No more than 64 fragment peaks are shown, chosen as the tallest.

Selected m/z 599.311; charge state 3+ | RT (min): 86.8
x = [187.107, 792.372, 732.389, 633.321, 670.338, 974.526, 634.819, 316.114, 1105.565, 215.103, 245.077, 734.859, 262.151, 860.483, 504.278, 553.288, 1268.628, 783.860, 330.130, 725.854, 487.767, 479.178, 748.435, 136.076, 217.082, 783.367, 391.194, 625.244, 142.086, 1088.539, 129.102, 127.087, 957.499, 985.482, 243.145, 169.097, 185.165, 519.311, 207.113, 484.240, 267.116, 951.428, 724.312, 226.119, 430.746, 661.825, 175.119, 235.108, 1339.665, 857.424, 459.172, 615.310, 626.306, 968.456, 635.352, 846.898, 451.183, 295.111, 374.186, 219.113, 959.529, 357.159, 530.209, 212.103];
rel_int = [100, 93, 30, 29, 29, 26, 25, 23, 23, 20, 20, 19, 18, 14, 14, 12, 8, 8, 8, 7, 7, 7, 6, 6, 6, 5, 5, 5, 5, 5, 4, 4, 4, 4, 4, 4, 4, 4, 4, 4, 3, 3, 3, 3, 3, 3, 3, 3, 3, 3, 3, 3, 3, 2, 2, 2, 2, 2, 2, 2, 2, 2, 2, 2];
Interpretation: K[+56.0262]AHEILPNLVC[+57.0215]C[+57.0215]SAK
Estimated confidence: low, 40%
Competing matches: something else, low, 60%
Marked peaks: 129.102: y1-H2O, 625.244: y5, 635.352: b5, 724.312: y6, 748.435: b6, 959.529: b8

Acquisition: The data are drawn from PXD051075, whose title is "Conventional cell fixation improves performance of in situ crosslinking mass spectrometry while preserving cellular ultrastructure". The study covers Escherichia coli and Homo sapiens. Sample details: strain: A549; material: cells; treatment: 4% formaldehyde fixation; dose: 1 mM labeling reagent; time: 30 min labeling; medium: Ham's F-12K with 10% FBS. Proteolytic enzyme: trypsin. Peptides were fragmented with HCD and the spectra were recorded on Orbitrap Eclipse.